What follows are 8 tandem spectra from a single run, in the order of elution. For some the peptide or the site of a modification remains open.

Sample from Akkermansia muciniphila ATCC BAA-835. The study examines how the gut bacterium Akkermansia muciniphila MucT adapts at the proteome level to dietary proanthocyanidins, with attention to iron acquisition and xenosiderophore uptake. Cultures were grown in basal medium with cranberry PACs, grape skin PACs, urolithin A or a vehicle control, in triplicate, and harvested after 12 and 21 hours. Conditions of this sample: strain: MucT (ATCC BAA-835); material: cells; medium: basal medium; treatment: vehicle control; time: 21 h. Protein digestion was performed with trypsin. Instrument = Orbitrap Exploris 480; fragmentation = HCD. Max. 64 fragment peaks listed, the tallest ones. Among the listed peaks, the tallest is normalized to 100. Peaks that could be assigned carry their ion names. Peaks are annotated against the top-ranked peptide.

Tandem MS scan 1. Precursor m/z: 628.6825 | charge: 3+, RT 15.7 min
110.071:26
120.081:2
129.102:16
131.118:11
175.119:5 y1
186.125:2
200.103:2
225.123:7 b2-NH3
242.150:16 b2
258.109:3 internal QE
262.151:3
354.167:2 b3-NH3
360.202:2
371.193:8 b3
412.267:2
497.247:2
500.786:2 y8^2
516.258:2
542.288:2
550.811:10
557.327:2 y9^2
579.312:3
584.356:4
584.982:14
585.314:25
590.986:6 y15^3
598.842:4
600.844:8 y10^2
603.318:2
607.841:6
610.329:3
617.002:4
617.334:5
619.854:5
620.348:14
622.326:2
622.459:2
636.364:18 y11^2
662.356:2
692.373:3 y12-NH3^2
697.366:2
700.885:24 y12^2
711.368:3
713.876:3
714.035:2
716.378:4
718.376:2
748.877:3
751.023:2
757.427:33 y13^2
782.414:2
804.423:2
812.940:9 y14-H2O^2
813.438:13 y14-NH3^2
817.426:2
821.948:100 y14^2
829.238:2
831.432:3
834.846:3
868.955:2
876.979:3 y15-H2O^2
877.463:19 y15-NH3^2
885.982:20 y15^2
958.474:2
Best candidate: IQELEASLKRPSQQTR
Assignment confidence: confident
Other candidates: none
Explained intensity: 59%
Protein match: Uncharacterized protein (Amuc_1784, B2UMP6)
Organism: Akkermansia muciniphila

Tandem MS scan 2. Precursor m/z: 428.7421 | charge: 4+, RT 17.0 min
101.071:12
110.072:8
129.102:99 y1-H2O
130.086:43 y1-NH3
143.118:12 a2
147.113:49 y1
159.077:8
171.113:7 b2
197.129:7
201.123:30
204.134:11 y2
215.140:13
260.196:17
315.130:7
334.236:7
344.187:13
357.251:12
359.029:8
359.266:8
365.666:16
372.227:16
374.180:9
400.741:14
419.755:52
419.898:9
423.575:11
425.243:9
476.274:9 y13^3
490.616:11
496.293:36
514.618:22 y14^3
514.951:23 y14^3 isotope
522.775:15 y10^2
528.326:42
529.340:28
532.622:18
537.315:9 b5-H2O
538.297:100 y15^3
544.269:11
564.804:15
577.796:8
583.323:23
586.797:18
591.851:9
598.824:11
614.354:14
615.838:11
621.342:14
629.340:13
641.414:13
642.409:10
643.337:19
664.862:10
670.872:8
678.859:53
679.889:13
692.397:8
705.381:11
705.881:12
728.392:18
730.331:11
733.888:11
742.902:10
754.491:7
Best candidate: VADRLIGEGRVEVNGK
Assignment confidence: probable
Other candidates: none
Explained intensity: 34%
Protein match: Pseudouridine synthase (Amuc_0242, B2UMD6)
Organism: Akkermansia muciniphila

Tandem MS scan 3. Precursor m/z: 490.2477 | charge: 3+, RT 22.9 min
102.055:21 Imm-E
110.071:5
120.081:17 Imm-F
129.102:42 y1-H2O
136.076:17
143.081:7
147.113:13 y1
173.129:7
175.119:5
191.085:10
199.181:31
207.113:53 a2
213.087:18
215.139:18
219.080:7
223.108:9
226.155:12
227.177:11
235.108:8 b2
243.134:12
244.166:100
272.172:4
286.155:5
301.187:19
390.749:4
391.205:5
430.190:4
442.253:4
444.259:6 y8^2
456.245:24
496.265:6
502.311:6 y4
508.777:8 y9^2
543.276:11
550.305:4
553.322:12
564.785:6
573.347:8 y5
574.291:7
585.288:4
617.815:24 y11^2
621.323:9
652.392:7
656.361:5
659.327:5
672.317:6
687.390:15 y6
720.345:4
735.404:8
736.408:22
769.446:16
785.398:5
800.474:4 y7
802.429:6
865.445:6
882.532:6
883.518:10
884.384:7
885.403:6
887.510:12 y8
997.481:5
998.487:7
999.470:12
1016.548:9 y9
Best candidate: SFSMESLNAAQRK
Assignment confidence: confident
Other candidates: none
Explained intensity: 31%
Protein match: DNA 3'-5' helicase (Amuc_0971, B2UQR8)
Organism: Akkermansia muciniphila

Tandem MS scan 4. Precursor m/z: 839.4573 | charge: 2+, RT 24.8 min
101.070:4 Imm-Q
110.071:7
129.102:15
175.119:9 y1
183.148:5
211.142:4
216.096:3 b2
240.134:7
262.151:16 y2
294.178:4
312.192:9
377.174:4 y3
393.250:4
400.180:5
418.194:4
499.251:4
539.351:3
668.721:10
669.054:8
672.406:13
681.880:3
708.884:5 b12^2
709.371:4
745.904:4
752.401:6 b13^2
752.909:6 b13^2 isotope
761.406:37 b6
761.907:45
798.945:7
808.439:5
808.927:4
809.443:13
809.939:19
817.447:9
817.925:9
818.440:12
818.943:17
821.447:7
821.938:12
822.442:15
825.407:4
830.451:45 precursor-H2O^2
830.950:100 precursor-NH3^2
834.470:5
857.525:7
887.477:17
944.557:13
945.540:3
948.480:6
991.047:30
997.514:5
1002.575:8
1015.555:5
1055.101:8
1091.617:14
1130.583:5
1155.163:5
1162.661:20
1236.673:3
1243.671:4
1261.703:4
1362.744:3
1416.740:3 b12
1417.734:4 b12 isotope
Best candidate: SQLREFGLLTRDSR
Assignment confidence: probable
Other candidates: none
Explained intensity: 35%
Protein match: Small ribosomal subunit protein uS9 (rpsI, B2URH5)
Organism: Akkermansia muciniphila

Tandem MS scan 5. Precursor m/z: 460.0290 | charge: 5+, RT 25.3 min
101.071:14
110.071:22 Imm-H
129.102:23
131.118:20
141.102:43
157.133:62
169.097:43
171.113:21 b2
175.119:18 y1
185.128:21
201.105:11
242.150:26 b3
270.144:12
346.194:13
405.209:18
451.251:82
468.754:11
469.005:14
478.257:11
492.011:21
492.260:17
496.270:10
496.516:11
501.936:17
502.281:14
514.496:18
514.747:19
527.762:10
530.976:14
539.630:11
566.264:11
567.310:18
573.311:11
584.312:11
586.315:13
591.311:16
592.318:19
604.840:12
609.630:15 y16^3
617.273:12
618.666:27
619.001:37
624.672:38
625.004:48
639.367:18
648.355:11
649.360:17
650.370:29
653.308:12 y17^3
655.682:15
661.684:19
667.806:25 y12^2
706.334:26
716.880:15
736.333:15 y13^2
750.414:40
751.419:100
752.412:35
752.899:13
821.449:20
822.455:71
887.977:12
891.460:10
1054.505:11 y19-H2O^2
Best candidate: LGAPMIELHTGCFANHSGRER
Assignment confidence: probable
Other candidates: none
Explained intensity: 11%
Protein match: Pyridoxine 5'-phosphate synthase (pdxJ, B2URE7)
Organism: Akkermansia muciniphila

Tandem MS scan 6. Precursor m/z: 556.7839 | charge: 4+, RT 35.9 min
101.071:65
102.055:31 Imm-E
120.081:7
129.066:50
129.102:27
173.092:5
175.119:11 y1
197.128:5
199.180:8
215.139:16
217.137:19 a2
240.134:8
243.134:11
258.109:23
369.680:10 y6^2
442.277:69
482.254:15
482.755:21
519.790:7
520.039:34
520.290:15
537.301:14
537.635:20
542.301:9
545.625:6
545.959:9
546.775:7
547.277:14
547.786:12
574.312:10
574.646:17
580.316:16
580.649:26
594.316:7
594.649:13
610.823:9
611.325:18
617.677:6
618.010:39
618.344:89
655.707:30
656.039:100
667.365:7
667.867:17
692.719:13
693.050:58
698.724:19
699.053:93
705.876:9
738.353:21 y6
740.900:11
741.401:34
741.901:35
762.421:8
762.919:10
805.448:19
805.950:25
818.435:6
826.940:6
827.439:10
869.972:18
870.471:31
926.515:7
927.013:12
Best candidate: MIAADEDIWKTLVPEEAHR
Assignment confidence: possible
Other candidates: none

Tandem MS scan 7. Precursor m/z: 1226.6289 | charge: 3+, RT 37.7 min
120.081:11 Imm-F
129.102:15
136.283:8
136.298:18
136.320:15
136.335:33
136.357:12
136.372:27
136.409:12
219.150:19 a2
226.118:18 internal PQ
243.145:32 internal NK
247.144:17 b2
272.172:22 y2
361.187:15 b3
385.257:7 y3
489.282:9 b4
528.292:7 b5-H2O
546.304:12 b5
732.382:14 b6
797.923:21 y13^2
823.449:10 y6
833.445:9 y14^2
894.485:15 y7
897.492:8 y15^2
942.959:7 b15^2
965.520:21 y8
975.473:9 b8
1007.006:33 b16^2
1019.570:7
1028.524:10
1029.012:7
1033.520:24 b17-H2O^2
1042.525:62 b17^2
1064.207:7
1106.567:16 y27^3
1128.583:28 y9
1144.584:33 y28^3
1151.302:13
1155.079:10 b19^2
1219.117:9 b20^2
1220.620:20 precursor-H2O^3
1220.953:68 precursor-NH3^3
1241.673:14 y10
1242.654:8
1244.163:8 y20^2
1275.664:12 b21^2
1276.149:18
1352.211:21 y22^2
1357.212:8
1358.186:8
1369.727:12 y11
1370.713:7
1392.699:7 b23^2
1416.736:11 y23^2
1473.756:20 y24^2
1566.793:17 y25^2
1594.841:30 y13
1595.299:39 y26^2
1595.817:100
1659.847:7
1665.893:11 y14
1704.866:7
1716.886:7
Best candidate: FVNKGWNESELNRFYKAPQQLYAAQFYIPR
Assignment confidence: confident
Other candidates: none
Explained intensity: 69%
Protein match: PA14 domain-containing protein (Amuc_1246, B2URI6)
Organism: Akkermansia muciniphila

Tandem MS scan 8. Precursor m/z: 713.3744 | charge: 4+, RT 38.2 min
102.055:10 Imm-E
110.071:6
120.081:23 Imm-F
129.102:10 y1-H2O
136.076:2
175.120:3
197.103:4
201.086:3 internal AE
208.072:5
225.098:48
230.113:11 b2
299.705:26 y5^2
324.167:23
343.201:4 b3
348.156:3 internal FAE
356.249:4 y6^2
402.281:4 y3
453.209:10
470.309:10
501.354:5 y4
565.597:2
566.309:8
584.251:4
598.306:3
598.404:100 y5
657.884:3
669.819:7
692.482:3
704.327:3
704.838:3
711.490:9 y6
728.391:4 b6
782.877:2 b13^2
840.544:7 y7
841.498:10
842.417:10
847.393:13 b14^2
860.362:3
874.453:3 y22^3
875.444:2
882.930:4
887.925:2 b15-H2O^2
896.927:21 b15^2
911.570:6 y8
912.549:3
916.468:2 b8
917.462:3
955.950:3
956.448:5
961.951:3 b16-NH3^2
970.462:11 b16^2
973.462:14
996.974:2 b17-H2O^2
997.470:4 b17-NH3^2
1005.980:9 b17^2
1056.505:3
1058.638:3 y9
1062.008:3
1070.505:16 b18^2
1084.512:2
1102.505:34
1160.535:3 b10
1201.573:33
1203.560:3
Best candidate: TQLKEQGMEDKFEEVFAEIPVVRK
Assignment confidence: confident
Other candidates: none
Explained intensity: 54%
Protein match: Methylmalonyl-CoA carboxytransferase (Amuc_2034, B2UP73)
Organism: Akkermansia muciniphila
Looks chimeric with: SHVEMEFPFFR/2 at m/z 713.34, with 175.12 = y1, 225.10 = b2, 324.17 = b3, 453.21 = b4, 566.31 = y4, 584.25 = b5, 842.42 = y6, 860.36 = b7, 973.46 = y7, 1102.51 = y8, 1201.57 = y9